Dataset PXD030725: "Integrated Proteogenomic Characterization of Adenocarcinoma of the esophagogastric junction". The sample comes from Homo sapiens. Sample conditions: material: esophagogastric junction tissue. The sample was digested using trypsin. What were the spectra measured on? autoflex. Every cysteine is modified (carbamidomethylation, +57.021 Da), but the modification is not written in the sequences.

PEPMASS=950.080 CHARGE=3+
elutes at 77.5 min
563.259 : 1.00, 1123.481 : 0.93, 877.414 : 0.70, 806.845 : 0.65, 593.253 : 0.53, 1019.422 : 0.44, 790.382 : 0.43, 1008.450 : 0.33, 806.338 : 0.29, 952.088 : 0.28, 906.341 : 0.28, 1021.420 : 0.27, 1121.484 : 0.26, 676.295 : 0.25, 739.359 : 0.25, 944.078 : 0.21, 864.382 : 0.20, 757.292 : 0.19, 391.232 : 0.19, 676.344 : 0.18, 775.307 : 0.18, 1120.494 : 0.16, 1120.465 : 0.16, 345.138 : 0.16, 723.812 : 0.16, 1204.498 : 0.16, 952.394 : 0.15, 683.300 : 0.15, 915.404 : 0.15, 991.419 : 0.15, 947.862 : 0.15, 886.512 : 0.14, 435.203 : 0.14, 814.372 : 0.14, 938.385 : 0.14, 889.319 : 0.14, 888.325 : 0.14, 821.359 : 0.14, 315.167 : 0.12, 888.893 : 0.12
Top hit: EAQNTCAMLTTFNEIDMSNIQEMR with an M+1 precursor - medium, 70% / EAQNTCAMLTTFN(+0.98)EIDMSNIQEMR - very low, 15%
Either deamidation, or the instrument picked a heavier isotope.
Organism: Homo sapiens | Observed mass: 2847.218 Da (M+1 peak)
Marked peaks (best match): 435.203 (y3); 563.259 (y4); 676.344 (y5); 790.382 (y6); 877.414 (y7); 1008.450 (y8); 1123.481 (y9); 683.300 (y11²⁺); 864.382 (y14²⁺); 775.307 (b7); 906.341 (b8); 1019.422 (b9); 1120.465 (b10); 991.419 (y8-NH3); 757.292 (b7-H2O); 888.325 (b8-H2O); 889.319 (b8-NH3); 1204.498 (b11-NH3); 944.078 (precursor-NH3³⁺); 315.167 (SNI internal)